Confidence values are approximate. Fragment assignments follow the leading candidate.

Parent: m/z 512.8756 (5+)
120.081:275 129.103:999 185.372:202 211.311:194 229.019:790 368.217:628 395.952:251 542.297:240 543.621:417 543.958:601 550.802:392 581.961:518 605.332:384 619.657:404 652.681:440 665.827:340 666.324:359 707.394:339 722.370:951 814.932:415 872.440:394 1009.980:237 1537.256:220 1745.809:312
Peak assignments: 120.081 [F immonium] | 368.217 [y6^2] | 543.621 [y14^3] | 543.958 [y14^3 iso1] | 550.802 [y9^2] | 581.961 [y15^3] | 605.332 [b5] | 619.657 [y16^3] | 652.681 [y17^3] | 665.827 [y11^2] | 666.324 [y11^2 iso1] | 722.370 [y12^2] | 814.932 [y14^2] | 872.440 [y15^2]
Leading candidate: KSFLEVLDGKIDDLHDFRRGLS
Match confidence: 90%
Other contenders: none in contention
Calculated monoisotopic mass: 2559.3445 Da; Bond coverage: 8 of 21; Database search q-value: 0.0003; Organism: Homo sapiens; Neutral mass: 2559.342 Da; Order not shown by the fragments: K1-E5, G9-K10, L14-D16, F17-S22

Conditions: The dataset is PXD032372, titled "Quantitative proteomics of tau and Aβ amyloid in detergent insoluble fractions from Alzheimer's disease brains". The biological material was derived from Homo sapiens. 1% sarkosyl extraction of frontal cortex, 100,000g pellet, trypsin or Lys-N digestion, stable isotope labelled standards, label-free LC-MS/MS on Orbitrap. Conditions of this sample: material: frontal cortex; clinical group: Alzheimer's disease. Proteins were cut into peptides with Lys-N. Acquired on Orbitrap Eclipse with HCD.